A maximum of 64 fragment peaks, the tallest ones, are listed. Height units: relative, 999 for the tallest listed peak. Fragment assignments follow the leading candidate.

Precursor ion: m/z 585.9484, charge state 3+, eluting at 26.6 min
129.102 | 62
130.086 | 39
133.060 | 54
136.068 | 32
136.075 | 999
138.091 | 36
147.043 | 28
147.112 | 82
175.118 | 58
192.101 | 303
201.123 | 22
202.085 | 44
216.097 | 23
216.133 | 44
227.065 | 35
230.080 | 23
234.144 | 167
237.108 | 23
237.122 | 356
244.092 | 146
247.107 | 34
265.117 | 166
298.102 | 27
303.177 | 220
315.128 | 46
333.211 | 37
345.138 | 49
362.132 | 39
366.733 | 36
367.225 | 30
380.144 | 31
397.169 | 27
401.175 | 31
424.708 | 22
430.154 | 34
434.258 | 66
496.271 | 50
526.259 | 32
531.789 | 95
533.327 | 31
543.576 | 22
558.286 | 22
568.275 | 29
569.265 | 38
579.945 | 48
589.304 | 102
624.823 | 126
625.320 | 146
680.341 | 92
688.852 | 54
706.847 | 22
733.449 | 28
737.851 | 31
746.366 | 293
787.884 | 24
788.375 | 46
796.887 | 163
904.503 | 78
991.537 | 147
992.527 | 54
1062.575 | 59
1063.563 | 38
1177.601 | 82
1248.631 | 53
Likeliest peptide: no confident match

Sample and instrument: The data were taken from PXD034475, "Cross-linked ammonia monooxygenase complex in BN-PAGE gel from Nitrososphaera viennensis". Taxonomy: Nitrososphaera viennensis EN76. Sample details: strain: EN76; material: membrane protein complex (ammonia monooxygenase band); treatment: DSSO cross-linking; medium: freshwater medium with ammonium chloride and pyruvate, continuous culture; extract: DDM membrane extract, BN-PAGE band 7. The proteins had been digested by trypsin. Note that the data were acquired on Q Exactive HF with HCD fragmentation.